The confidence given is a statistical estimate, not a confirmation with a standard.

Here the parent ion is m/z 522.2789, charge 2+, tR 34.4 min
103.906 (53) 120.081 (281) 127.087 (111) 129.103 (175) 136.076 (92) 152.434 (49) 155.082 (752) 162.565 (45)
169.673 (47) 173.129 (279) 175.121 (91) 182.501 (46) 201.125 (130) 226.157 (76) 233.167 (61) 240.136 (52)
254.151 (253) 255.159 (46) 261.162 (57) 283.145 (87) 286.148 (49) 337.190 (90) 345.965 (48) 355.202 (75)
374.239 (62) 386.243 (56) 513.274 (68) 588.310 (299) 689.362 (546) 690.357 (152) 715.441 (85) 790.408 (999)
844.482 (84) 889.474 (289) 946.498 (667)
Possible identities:
* PGVTTGEVQR (prob. 0.99)
Formula: C43H74N14O16; Bond coverage: 7 of 9; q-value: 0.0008; Protein match: FAD-binding protein (GFC01_11545, A0A6N7IS55); Position in protein: 117-126; Observed mass: 1042.543 Da; Residues whose order the peaks leave open: E7-Q9
Peaks accounted for:
y1	175.121
y5	588.310
y6	689.362
y7	790.408
y8	889.474
y9	946.498
b2	155.082
b3	254.151
b4	355.202
b6	513.274
y2-NH3	286.148
b4-H2O	337.190
a2	127.087
a3	226.157
internal VT-CO	173.129
internal VT	201.125

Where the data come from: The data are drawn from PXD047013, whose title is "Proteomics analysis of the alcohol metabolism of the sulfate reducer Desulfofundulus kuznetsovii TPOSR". Taxonomy: Desulfofundulus sp. TPOSR. Recorded for this sample: strain: TPOSR (DSM 110707); genome: GCF_011393055.1; material: cells; treatment: lactate (20 mM) as electron donor; time: mid-exponential phase. The peptides come from proteins digested with trypsin. Instrument: Orbitrap Exploris 480 (fragmentation by HCD).